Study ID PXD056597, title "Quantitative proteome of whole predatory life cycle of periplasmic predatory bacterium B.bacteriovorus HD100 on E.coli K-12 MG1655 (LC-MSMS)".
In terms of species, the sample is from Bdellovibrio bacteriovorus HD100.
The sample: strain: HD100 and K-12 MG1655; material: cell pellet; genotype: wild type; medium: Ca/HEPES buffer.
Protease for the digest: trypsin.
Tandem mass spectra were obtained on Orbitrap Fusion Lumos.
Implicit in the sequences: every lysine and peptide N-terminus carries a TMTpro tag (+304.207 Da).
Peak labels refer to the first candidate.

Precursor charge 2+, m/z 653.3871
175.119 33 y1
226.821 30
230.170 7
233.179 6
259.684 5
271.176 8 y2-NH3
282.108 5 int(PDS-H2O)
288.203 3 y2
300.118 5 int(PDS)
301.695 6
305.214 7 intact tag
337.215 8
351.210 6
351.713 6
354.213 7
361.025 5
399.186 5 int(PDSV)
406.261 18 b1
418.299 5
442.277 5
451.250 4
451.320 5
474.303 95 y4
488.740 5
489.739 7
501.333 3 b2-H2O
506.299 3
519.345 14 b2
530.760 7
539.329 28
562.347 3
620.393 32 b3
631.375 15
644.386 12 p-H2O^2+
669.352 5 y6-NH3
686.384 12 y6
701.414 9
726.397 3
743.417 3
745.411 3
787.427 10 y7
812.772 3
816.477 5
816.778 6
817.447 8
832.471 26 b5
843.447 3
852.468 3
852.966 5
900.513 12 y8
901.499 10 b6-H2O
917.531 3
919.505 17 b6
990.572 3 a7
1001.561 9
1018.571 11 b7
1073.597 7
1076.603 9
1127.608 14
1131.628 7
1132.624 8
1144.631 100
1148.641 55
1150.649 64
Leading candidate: TITPDSVIR, probability 99%
Mass error: -2.1 ppm; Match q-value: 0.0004; Protein: Phage related tail fibre protein (Bd2565, Q6MK48); Residues: 152-160; Measured neutral mass: 1304.760 Da; Residues whose order the peaks leave open: P4-D5